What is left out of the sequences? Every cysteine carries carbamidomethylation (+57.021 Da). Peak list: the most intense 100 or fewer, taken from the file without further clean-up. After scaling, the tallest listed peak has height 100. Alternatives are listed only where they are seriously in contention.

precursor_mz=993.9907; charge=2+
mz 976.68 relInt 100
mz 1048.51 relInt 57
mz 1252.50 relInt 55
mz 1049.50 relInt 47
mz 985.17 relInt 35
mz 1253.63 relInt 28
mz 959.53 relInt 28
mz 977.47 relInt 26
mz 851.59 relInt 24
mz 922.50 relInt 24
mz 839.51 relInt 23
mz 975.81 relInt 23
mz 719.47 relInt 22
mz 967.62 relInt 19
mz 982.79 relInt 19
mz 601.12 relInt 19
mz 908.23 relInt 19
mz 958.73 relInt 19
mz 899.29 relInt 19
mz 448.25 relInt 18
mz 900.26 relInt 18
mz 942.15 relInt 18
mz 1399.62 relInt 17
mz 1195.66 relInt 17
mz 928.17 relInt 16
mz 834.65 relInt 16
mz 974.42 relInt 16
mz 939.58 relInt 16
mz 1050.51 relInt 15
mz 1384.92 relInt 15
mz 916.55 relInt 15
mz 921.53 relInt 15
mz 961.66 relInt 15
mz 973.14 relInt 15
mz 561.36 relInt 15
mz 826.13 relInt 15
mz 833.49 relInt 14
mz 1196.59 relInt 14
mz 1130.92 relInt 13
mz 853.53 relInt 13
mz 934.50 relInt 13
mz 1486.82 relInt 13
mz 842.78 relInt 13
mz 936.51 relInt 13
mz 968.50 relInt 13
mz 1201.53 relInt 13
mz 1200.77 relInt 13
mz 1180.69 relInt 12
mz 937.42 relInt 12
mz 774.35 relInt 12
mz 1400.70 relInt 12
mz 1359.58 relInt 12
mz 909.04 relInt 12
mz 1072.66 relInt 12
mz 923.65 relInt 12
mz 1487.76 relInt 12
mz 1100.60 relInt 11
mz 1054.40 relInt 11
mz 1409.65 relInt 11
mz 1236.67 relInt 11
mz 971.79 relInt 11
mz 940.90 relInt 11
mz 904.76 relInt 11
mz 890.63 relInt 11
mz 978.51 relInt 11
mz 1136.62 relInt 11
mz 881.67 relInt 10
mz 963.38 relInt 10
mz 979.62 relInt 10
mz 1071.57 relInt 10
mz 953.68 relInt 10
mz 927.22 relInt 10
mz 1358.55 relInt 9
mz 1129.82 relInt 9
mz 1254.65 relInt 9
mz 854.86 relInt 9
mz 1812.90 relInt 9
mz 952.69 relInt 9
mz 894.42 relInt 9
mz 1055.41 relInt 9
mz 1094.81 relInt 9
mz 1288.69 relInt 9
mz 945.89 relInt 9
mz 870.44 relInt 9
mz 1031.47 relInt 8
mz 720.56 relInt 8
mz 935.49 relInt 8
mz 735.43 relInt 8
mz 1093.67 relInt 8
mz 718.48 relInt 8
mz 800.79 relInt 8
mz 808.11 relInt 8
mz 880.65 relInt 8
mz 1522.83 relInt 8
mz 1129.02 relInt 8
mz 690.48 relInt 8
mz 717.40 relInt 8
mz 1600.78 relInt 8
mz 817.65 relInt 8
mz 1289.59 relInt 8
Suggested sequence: TALTNSFGFGGTNGTLCIR 99%
Elemental formula: C85H135N25O28S; Theoretical neutral mass: 1985.9629 Da; Intensity explained: 40%; Cleavages seen: 14 of 18; Observed mass: 1985.967 Da
Assigned peaks: y3 at 448.25; y4 at 561.36; y6 at 719.47; y7 at 833.49; y8 at 934.50; y10 at 1048.51; y11 at 1195.66; y12 at 1252.50; y13 at 1399.62; y14 at 1486.82; y15 at 1600.78; y16^2 at 851.59; y17^2 at 908.23; b7 at 735.43; b9 at 939.58; b18 at 1812.90; y10-17 at 1031.47; b7-18 at 717.40; b7-17 at 718.48; b8-18 at 774.35; b9-18 at 921.53; b9-17 at 922.50; b12-18 at 1136.62; b15-17 at 1409.65; b16-17 at 1522.83; precursor-18^2 at 985.17; y6 iso1 at 720.56; b9-17 iso1 at 923.65; y8 iso1 at 935.49; y10 iso1 at 1049.50; y11 iso1 at 1196.59; y12 iso1 at 1253.63; y13 iso1 at 1400.70; y14 iso1 at 1487.76

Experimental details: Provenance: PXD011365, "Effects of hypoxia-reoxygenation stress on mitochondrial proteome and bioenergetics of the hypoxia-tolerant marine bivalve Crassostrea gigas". The sample material stems from Magallana gigas. Conditions of this sample: material: gill mitochondria; extract: phosphoprotein-enriched mitochondrial proteins. Digestion: trypsin. Fragments were measured at unit resolution, so match them within 0.5 m/z.